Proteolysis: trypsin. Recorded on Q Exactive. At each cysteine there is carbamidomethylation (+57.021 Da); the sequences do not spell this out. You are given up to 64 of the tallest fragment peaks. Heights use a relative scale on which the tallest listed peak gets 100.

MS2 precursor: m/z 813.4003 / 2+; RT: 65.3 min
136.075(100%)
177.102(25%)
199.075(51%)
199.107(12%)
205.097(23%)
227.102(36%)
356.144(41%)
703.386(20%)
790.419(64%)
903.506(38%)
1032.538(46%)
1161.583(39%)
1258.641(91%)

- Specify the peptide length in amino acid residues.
  13 amino acid residues.

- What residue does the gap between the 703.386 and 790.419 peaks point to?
  The gap comes to 87.033. The residue that fits is serine (S), residue mass 87.032.

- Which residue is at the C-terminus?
  That is arginine (R).

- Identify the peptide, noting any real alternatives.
  GFYPEEISLTWQR (high)

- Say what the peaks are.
  136.075 -> imm Y | 1258.641 -> y10 | 790.419 -> y6 | 1032.538 -> y8 | 356.144 -> internal-PEE | 1161.583 -> y9 | 903.506 -> y7 | 227.102 -> internal-PE | 177.102 -> a2 | 205.097 -> b2 | 703.386 -> y5 | 199.107 -> internal-PE-CO

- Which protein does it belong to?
  BOLA class I histocompatibility antigen, alpha chain BL3-7 (P13753), residues 234 to 246; number of other genes with the same peptide: 79.